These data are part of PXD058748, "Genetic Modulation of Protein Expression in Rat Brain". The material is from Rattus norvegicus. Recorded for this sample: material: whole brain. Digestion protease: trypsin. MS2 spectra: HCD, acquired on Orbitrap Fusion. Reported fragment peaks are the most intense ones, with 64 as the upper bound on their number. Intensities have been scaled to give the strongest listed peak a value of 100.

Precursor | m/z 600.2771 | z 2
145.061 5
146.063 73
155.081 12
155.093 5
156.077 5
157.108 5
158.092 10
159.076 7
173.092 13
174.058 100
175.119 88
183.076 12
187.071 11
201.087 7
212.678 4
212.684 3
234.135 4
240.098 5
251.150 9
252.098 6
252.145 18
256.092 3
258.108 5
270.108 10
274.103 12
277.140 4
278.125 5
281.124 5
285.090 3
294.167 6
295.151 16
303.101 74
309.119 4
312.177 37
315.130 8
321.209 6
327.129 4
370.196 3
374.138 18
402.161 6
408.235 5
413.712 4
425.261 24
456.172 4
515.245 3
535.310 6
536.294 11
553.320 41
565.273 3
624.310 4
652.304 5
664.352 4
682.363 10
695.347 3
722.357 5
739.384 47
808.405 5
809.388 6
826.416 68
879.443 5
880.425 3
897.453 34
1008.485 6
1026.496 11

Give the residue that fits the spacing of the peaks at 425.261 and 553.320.
Here the gap is 128.059, a match for glutamine (Q) with its residue mass of 128.059.

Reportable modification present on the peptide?
Yes, specifically acetylation on the N-terminus.

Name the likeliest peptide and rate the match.
1. (+42.01)-MEASGEQLHR - 99%

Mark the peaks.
{"int(SG)": 145.061, "a1": 146.063, "y1-H2O": 157.108, "y1-NH3": 158.092, "int(AS)": 159.076, "int(EA-CO)": 173.092, "b1": 174.058, "y1": 175.119, "int(EA-H2O)": 183.076, "int(GE)": 187.071, "int(EA)": 201.087, "int(EQ-H2O)": 240.098, "int(LH)": 251.150, "int(SGE-H2O)": 256.092, "int(EQ)": 258.108, "int(SGE)": 274.103, "b2-H2O": 285.090, "y2-H2O": 294.167, "y2-NH3": 295.151, "b2": 303.101, "y2": 312.177, "int(GEQ)": 315.130, "y6 2+": 370.196, "b3": 374.138, "int(SGEQ)": 402.161, "y3-NH3": 408.235, "y7 2+": 413.712, "y3": 425.261, "y4-H2O": 535.310, "y4-NH3": 536.294, "y4": 553.320, "y5-H2O": 664.352, "y5": 682.363, "y6-NH3": 722.357, "y6": 739.384, "y7-H2O": 808.405, "y7-NH3": 809.388, "y7": 826.416, "y8-H2O": 879.443, "y8-NH3": 880.425, "y8": 897.453, "y9-H2O": 1008.485, "y9": 1026.496}

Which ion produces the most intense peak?
The signal at m/z 174.058 corresponds to b1, namely the first residue (M), charge 1+.